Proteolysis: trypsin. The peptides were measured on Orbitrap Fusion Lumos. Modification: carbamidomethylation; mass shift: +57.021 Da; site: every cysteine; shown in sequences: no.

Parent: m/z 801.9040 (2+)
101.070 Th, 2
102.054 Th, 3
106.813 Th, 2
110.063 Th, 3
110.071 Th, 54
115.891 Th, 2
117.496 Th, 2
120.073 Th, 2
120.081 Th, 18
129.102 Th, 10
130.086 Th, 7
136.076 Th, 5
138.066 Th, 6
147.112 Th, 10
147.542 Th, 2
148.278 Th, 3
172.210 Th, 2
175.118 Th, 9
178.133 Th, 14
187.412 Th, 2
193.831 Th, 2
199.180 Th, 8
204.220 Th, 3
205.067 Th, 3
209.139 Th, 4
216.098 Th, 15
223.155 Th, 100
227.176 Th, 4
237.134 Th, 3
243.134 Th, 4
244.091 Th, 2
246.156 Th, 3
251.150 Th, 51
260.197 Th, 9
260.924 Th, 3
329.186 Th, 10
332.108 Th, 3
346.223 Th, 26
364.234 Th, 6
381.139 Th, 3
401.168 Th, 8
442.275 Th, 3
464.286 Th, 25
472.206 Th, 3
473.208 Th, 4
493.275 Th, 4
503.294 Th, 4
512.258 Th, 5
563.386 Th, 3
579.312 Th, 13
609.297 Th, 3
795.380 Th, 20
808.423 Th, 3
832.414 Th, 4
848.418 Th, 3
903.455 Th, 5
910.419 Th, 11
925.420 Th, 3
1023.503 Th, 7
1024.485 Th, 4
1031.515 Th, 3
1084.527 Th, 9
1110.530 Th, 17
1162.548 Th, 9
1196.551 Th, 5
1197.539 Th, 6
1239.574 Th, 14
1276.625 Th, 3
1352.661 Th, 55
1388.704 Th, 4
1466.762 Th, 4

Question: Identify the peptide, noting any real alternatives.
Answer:
- HILESLDSEDGFIK (0.99)

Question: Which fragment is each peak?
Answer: 102.054: E immonium | 110.071: H immonium | 120.081: F immonium | 129.102: y1-H2O | 130.086: y1-NH3 | 147.112: y1 | 199.180: IL-CO internal | 223.155: a2 | 227.176: IL internal | 243.134: LE internal | 251.150: b2 | 260.197: y2 | 332.108: DSE internal | 346.223: b3-H2O | 364.234: b3 | 464.286: y4 | 493.275: b4 | 512.258: y9²⁺ | 579.312: y5 | 795.380: y7 | 808.423: b7 | 910.419: y8 | 1023.503: y9 | 1024.485: b9 | 1110.530: y10 | 1196.551: b11 | 1239.574: y11 | 1352.661: y12

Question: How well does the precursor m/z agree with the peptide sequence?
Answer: That is an error of -0.2 ppm, since the calculated m/z is 801.9041.

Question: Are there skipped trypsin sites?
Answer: Missed cleavages: none.

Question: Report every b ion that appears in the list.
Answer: b2, b3, b4, b7, b9 and b11.